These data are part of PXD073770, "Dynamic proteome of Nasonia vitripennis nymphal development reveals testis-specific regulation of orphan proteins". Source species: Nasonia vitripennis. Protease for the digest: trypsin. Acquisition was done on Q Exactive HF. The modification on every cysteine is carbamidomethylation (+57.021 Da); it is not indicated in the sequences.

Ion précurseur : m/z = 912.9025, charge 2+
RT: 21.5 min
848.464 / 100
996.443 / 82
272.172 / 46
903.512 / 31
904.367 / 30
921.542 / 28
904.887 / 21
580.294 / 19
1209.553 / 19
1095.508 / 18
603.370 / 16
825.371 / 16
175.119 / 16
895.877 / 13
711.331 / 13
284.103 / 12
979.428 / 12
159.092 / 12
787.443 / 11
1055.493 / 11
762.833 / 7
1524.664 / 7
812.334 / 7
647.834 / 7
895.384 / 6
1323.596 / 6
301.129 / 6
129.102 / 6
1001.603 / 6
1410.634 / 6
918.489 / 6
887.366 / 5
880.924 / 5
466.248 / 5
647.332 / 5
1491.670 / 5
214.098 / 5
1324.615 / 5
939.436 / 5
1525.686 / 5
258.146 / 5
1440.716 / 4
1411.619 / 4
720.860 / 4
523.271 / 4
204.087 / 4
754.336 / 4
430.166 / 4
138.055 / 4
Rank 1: WNNSNNVGNNMGGGHPR, probability 99%
Molecular formula: C73H109N29O25S
Calculated mass: 1823.7870 Da
Precursor error: +1.9 ppm
Share of listed intensity explained: 48%
Bond coverage: 14 of 16
Neutral mass: 1823.790 Da
Stretches of unproven order: W1-N2, G14-H15
Fragment ions:
Imm-W 159.092
y(1) 175.119
y(2) 272.172
b(2)-NH3 284.103
b(2) 301.129
internal NNSN 430.166
y(4) 466.248
y(5) 523.271
y(6) 580.294
y(7) 711.331
y(15)-NH3++ 754.336
y(15)++ 762.833
b(7)-NH3 812.334
y(8) 825.371
y(9) 939.436
y(10)-NH3 979.428
y(10) 996.443
y(11) 1095.508
y(12) 1209.553
y(13) 1323.596
y(14) 1410.634
y(15) 1524.664